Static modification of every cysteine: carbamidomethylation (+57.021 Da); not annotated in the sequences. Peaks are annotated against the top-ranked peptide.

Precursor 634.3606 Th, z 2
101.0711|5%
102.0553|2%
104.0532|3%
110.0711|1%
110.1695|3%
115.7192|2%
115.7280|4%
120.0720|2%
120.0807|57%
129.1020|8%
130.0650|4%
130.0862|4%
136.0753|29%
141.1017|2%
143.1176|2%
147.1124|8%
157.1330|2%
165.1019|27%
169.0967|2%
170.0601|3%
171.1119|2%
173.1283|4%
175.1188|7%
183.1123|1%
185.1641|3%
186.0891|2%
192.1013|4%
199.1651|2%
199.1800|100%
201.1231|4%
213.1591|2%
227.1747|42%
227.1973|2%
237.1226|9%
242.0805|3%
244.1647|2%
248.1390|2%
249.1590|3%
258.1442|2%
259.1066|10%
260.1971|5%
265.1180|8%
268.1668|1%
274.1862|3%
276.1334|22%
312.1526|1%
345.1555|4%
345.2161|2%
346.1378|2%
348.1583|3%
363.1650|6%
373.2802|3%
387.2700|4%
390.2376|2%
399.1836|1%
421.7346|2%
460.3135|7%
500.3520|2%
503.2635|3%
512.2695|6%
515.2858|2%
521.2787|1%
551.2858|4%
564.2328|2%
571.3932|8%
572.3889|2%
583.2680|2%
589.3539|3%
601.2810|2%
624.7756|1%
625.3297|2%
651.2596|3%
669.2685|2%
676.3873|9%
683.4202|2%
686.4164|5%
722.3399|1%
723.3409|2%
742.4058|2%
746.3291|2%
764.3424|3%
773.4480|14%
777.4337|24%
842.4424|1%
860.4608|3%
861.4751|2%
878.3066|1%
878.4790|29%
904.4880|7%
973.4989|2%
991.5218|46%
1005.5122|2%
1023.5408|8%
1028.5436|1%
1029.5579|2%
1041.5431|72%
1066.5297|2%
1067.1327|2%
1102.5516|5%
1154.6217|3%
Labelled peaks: 199.1800 = a2, 1041.5431 = y9, 227.1747 = b2, 878.4790 = y8, 136.0753 = immonium Y, 777.4337 = y7, 237.1226 = int YT-28, 676.3873 = y6, 147.1124 = y1, 129.1020 = y1-18, 1023.5408 = y9-18, 265.1180 = int YT, 460.3135 = y4, 512.2695 = y9-18^2, 260.1971 = y2, 130.0862 = y1-17, 201.1231 = int SI, 173.1283 = int SI-28, 373.2802 = y3, 1154.6217 = y10, 589.3539 = y5, 390.2376 = b3, 102.0553 = immonium E, 183.1123 = int SI-18, 521.2787 = y9^2
Likeliest peptide: LIYTTSESILK
Estimated confidence: confident, 99%
Other contenders: none
PTMs: none
Formula: C58H98N12O19
Calculated monoisotopic mass: 1266.7071 Da
Bond coverage: 10 of 10
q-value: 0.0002
Measured neutral mass: 1266.707 Da
Residues the ladder does not order: none

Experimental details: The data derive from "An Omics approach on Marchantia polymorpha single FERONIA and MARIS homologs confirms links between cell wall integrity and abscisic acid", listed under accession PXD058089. The sample is from Marchantia polymorpha. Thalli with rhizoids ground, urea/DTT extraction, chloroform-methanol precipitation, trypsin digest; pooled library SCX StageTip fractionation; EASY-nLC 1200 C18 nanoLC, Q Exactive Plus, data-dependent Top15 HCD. The sample: run type: fraction series; material: thallus with rhizoids; pooled conditions: Tak-1, Tak-2, Mpfer-1, Mpmri-1; extract: strong cation exchange fractionation; fraction: SCX fraction 6. Proteins were subjected to digestion with trypsin. Peptides were fragmented with HCD and the spectra were recorded on Q Exactive Plus.